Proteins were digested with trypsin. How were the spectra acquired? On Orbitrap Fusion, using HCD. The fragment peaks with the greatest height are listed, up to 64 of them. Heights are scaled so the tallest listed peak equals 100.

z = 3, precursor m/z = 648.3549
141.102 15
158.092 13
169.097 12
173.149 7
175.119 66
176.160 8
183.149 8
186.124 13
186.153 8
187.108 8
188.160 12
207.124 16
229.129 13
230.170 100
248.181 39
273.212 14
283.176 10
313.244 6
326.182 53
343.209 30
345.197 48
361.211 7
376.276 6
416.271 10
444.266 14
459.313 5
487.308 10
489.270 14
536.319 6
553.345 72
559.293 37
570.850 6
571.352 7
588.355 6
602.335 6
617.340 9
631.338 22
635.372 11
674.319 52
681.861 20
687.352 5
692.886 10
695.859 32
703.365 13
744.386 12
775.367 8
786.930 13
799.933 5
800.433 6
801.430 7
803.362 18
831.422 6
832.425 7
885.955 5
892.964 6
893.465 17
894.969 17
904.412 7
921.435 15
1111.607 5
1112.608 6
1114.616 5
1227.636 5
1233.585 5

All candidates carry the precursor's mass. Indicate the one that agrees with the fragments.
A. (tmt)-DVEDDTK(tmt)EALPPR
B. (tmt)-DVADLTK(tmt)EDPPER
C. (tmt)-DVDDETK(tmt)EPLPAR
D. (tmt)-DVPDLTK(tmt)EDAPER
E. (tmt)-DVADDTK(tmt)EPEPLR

Choice C ((tmt)-DVDDETK(tmt)EPLPAR).

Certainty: 0.99
Ions assigned:
141.10 → int PA-CO
158.09 → y1-NH3
169.10 → int PA
175.12 → y1
229.13 → y2-NH3
230.17 → cleaved tag
326.18 → y3-NH3
343.21 → y3
345.20 → b1
416.27 → a2
444.27 → b2
459.31 → int TK(tmt)
487.31 → int K(tmt)E
536.32 → y5-NH3
553.35 → y5
559.29 → b3
570.85 → y8^2
571.35 → y8^2 isotope
588.36 → int ETK(tmt)
631.34 → b7^2
635.37 → y9^2
674.32 → b4
687.35 → b8-NH3^2
692.89 → y10^2
695.86 → b8^2
744.39 → b9^2
775.37 → a5
799.93 → y12^2
800.43 → y12^2 isotope
803.36 → b5
904.41 → b6